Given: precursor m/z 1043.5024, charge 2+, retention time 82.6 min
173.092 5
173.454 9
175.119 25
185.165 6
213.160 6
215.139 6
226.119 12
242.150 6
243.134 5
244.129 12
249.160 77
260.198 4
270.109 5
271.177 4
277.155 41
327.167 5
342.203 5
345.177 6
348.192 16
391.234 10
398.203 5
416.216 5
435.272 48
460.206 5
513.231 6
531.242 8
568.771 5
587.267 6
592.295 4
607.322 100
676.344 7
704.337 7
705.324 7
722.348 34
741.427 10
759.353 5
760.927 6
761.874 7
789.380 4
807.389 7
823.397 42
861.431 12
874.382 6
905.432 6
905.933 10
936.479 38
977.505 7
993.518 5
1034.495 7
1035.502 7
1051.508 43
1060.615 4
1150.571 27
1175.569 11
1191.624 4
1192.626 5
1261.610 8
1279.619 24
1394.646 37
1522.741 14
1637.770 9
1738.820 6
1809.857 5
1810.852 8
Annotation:
- 175.119: y(1)+ +R
- 435.272: y(3)+ +FL
- 607.322: y(5)+ +GD
- 722.348: y(6)+ +N(deam)
- 823.397: y(7)+ +T
- 936.479: y(8)+ +I
- 1051.508: y(9)+ +D
- 1150.571: y(10)+ +V
- 1279.619: y(11)+ +E
- 1394.646: y(12)+ +D
- 1522.741: y(13)+ +K
- 761.874: y(13)++
- 1637.770: y(14)+ +D
- 1738.820: y(15)+ +T
- 1809.857: y(16)+ +A
- 905.432: y(16)++
- 277.155: b(2)+ +YI
- 348.192: b(3)+ +A
- 807.389: b(7)+
- 1035.502: b(9)+ +EV
- 271.177: y(2)-NH3+
- 704.337: y(6)-H2O+
- 705.324: y(6)-NH3+
- 1261.610: y(11)-H2O+
- 789.380: b(7)-H2O+
- 249.160: a(2)+
- 1034.495: precursor-H2O++
- 173.092: int(AT)
- 215.139: int(IT)
- 244.129: int(DK)
- 327.167: int(TDK-H2O)
- 345.177: int(TDK)
- 416.216: int(ATDK)
- 460.206: int(TDKD)
- 905.933: y(16)++ iso1
- 1810.852: y(16)+ iso1
Putative peptide: YIATDKDEVDITN(deam)GDFLR (0.99)
Molecular formula: C91H140N22O34
Precursor error: +0.0 ppm
Bonds covered: 14 of 17
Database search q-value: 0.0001
From protein: dTDP-4-dehydrorhamnose reductase (rfbD, D5RFH7)
Location: 26-43
Organism: Fusobacterium nucleatum
Measured neutral mass: 2084.990 Da
Stretches of unproven order: Y1-I2, G14-D15, F16-L17

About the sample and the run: The biological source of the sample is Fusobacterium nucleatum subsp. nucleatum ATCC 23726. Recorded for this sample: strain: ATCC 23726; material: cells; genome: NZ_CP028109.1. Digested with trypsin. Instrument and fragmentation method: Orbitrap Fusion, HCD.